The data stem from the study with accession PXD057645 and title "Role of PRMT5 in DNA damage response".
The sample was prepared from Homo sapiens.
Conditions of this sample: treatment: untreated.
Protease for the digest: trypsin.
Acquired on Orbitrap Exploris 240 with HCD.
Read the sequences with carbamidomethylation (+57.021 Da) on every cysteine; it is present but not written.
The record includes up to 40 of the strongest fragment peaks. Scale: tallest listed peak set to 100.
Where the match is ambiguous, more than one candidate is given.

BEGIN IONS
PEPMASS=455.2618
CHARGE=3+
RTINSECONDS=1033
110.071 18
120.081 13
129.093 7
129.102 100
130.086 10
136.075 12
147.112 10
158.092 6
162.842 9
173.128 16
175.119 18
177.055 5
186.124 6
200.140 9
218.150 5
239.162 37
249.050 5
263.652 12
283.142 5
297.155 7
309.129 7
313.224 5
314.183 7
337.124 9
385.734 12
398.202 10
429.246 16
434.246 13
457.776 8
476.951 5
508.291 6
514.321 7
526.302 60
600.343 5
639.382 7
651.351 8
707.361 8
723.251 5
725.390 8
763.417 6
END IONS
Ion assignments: {"147.112": "y1", "218.150": "y2", "429.246": "y4", "526.302": "y5", "263.652": "y5++", "639.382": "y6", "186.124": "b2", "314.183": "b3", "725.390": "b7", "129.102": "y1-H2O", "130.086": "y1-NH3", "200.140": "y2-H2O", "297.155": "b3-NH3", "283.142": "int GQP", "313.224": "int AKI"}
Likeliest peptide: KGQPDAKIPPNAK
Assignment confidence: 99%
Modified residues: none; Molecular formula: C60H102N18O18; Precursor mass error: +1.2 ppm; Backbone bonds with an ion: 7 of 12; Species: Homo sapiens; Observed mass: 1362.764 Da; Order not fixed by the main ion series: K1-G2, P4-K7, P10-N11